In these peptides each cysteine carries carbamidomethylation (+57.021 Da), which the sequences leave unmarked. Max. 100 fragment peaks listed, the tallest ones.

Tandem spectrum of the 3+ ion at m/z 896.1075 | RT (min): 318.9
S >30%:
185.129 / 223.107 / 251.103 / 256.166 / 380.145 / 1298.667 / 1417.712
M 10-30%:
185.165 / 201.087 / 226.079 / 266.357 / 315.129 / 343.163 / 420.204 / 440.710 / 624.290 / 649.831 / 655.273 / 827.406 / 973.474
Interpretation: ALAENSGVNANEVISNLYAAHQTGDK (0.60)
Labelled peaks:
- 185.13: b2
- 256.17: b3
- 315.13: internal-AEN
- 343.16: y6^2+
- 420.20: y4
- 827.41: y8
- 1417.71: y13

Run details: Sample species: Trichoplax sp. H2. Metaproteomics of whole Trichoplax H2 animals hosting two intracellular bacterial symbionts. Pooled samples of 10 or 30 individuals were analysed to characterise symbiont physiology. No experimental contrast between conditions is designed. Sample details: material: whole animals. The peptides come from proteins digested with trypsin. Fragment spectra were generated by HCD and measured on Q Exactive.